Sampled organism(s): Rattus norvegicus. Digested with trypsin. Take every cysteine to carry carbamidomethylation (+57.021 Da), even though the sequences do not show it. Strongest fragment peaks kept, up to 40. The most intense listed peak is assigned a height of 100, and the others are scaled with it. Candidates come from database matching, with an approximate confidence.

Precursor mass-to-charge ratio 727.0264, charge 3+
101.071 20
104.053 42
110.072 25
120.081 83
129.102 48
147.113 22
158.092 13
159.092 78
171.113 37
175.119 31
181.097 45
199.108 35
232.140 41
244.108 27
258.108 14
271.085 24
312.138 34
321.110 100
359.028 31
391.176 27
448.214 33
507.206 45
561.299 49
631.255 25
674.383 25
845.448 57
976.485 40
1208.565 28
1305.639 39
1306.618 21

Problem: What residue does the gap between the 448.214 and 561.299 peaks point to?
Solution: With a residue mass of 113.084, leucine or isoleucine (L/I) matches the gap of 113.085.

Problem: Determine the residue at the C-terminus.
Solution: Arginine, R.

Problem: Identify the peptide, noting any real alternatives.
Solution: QEFGWIIPTMMGNLLSEGR
Confidence: 99%

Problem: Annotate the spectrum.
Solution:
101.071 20 a1
104.053 42 imm M
110.072 25 ?
120.081 83 imm F
129.102 48 ?
147.113 22 ?
158.092 13 y1-17
159.092 78 imm W
171.113 37 int(PT-28)
175.119 31 y1
181.097 45 y3^2
199.108 35 int(PT)
232.140 41 y2
244.108 27 int(GW)
258.108 14 b2
271.085 24 ?
312.138 34 ?
321.110 100 ?
359.028 31 ?
391.176 27 int(FGW)
448.214 33 y4
507.206 45 ?
561.299 49 y5
631.255 25 b5-17
674.383 25 y6
845.448 57 y8
976.485 40 y9
1208.565 28 y11
1305.639 39 y12
1306.618 21 ?